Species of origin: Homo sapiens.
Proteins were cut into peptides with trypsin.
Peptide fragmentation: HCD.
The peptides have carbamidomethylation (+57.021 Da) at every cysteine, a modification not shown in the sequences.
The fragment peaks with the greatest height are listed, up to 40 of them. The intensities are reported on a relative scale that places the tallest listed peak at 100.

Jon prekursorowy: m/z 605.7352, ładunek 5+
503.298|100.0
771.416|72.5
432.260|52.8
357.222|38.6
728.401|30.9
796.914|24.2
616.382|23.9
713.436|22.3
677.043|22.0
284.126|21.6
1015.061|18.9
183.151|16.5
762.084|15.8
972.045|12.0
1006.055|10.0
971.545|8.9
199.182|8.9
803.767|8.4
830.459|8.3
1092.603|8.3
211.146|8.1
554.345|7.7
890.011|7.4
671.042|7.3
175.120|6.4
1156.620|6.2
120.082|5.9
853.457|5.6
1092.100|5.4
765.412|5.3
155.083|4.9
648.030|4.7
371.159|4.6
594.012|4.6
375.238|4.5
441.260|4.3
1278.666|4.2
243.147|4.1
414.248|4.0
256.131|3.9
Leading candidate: GRVQLFEISLSHGRVVYSPGEPLAGTVR (high)
Molecular formula: C135H218N40O39
Calculated mass: 3023.6305 Da
Mass error: +3.0 ppm
Intensity explained: 87%
Taxon: Homo sapiens
Residues the ladder does not order: G1-Q4, F6-E7, I8-V16, P19-G20, T26-V27
Matched peaks:
* 120.082 = F immonium
* 155.083 = internal PG
* 175.120 = y1
* 183.151 = internal PL-CO
* 211.146 = internal PL
* 243.147 = y5-H2O++
* 284.126 = internal PGE
* 357.222 = y7++
* 371.159 = internal SPGE
* 375.238 = y3
* 414.248 = y4-H2O
* 432.260 = y4
* 441.260 = b4
* 503.298 = y5
* 554.345 = b5
* 616.382 = y6
* 648.030 = b17+++
* 677.043 = b18+++
* 713.436 = y7
* 728.401 = b20+++
* 771.416 = b21+++
* 803.767 = b22+++
* 830.459 = b7
* 890.011 = b16++
* 971.545 = b17++
* 972.045 = b17++ 13C
* 1006.055 = b18-H2O++
* 1015.061 = b18++
* 1092.100 = b20++
* 1092.603 = b20++ 13C
* 1156.620 = b21++